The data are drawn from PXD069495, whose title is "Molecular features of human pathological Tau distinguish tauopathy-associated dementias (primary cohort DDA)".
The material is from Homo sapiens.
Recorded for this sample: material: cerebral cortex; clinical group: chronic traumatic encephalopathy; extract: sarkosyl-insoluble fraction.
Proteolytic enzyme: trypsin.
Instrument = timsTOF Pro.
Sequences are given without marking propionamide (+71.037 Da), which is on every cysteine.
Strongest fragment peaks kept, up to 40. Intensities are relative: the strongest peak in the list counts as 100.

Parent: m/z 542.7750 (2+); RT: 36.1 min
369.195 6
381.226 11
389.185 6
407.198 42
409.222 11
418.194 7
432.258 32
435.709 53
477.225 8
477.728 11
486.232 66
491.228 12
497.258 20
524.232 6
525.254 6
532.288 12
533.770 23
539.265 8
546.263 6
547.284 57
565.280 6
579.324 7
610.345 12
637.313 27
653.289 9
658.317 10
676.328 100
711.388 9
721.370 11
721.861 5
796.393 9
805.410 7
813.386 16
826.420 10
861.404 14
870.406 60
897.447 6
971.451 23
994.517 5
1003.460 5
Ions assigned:
432.258,y4
547.284,y5
676.328,y6
813.386,y7
407.198,y7²⁺
870.406,y8
435.709,y8²⁺
971.451,y9
486.232,y9²⁺
409.222,b4
653.289,b6
658.317,y6-H2O
477.225,y9-H2O²⁺
381.226,a4
533.770,p-H2O²⁺
Match: LTGHEDGTVR
Assignment confidence: confident, 99%
Theoretical neutral mass: 1083.5309 Da
Share of listed intensity explained: 69%
Bond coverage: 6 of 9